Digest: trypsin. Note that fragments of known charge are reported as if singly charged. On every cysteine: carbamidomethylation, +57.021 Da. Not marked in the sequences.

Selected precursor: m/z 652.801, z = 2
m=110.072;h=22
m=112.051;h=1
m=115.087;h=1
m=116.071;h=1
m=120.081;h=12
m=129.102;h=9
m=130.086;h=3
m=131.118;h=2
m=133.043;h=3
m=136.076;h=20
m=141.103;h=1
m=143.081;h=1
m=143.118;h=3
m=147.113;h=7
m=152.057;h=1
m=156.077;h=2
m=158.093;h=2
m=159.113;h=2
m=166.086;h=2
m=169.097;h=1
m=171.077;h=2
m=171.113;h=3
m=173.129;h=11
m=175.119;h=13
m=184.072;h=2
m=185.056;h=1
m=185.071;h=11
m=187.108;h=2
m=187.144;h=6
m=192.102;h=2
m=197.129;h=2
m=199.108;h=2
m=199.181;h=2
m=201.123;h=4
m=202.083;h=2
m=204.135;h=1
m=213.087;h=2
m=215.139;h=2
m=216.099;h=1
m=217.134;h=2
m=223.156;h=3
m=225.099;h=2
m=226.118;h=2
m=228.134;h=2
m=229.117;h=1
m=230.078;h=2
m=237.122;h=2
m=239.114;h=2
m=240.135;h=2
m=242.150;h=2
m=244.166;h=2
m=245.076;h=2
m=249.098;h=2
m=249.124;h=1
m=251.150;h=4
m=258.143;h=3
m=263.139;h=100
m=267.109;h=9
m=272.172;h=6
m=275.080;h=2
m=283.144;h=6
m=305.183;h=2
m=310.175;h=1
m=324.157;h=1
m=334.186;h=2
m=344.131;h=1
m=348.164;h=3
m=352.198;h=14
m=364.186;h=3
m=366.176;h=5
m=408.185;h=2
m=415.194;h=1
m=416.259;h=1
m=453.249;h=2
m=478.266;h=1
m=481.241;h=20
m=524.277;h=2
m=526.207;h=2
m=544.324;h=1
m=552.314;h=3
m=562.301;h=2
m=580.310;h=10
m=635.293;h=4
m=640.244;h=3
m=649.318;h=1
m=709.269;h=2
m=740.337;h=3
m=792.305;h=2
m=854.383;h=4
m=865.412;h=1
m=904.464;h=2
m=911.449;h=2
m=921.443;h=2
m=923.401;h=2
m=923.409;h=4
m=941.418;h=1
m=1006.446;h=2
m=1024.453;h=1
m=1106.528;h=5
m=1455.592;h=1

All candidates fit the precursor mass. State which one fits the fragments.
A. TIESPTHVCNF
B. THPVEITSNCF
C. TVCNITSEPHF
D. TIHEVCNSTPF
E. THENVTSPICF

D fits best.

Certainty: 0.99
Assignments: 110.072 (imm. H); 120.081 (imm. F); 133.043 (imm. C(cam)); 166.086 (y1); 171.113 (internal TP-CO); 184.072 (internal NS-H2O); 187.144 (a2); 197.129 (b2-H2O); 199.108 (internal TP); 201.123 (internal EV-CO); 202.083 (internal NS); 215.139 (b2); 223.156 (internal IH-CO); 229.117 (internal EV); 239.114 (internal HE-CO); 249.098 (internal HE-H2O); 251.150 (internal IH); 263.139 (y2); 267.109 (internal HE); 275.080 (internal CN); 334.186 (b3-H2O); 352.198 (b3); 364.186 (y3); 366.176 (internal HEV); 453.249 (a4); 481.241 (b4); 526.207 (internal HEVC); 552.314 (a5); 562.301 (b5-H2O); 580.310 (b5); 740.337 (b6); 854.383 (b7); 923.401 (b8-H2O); 941.418 (b8); 1024.453 (b9-H2O)